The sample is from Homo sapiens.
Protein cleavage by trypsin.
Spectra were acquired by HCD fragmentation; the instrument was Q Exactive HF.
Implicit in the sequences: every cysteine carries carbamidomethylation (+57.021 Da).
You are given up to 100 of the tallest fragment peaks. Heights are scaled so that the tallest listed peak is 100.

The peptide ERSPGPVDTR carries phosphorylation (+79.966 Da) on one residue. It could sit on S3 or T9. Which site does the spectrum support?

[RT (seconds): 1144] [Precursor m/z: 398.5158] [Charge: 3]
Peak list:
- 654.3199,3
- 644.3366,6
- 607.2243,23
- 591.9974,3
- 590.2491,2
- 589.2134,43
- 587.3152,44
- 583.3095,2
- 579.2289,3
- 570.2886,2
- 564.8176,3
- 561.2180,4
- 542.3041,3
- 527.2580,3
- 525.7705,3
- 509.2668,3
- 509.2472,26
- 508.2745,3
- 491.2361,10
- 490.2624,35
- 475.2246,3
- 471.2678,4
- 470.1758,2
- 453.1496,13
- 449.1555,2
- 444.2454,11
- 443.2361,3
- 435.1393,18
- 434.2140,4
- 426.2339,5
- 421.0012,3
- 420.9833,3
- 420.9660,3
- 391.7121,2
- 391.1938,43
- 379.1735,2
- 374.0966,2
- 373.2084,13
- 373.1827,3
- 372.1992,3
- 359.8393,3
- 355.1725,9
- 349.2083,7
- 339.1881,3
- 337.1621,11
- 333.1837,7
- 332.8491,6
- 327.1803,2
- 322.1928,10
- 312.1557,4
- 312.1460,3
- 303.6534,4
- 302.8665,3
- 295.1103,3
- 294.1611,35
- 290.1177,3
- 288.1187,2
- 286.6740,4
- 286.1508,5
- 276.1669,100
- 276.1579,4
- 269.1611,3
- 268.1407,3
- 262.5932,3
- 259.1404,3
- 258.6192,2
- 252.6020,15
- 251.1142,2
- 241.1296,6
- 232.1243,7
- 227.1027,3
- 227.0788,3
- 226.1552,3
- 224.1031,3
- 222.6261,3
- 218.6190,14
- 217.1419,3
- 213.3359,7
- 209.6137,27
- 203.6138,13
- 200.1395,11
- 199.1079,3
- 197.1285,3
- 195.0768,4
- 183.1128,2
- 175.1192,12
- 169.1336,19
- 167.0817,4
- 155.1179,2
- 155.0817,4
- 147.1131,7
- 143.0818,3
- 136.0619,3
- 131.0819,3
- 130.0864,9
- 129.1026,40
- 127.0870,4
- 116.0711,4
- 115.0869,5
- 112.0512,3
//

Compatible with y2+ at 276.1669, y3+ at 391.1938 and y5+ at 587.3152: S3. Not compatible: T9. The position is S3, as in ERS(ph)PGPVDTR.

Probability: 99%
What each peak is: y1+ (175.1192), y2+ (276.1669), y3+ (391.1938), y4+ (490.2624), y5+ (587.3152), y5++ (294.1611), y6+ (644.3366), b2+ (286.1508), b3+ (453.1496), b3++ (227.0788), b5+ (607.2243), y2-NH3+ (259.1404), y3-H2O+ (373.1827), y5-NH3+ (570.2886), b2-H2O+ (268.1407), b3-H3PO4+ (355.1725), b3-H2O+ (435.1393), b5-H3PO4+ (509.2472), b5-H2O+ (589.2134), b5-H2O++ (295.1103), b6-H3PO4++ (303.6534), a5+ (579.2289), int(PG-CO) (127.0870), int(PG) (155.0817), int(PV-CO) (169.1336), int(PV) (197.1285), int(PVD) (312.1557)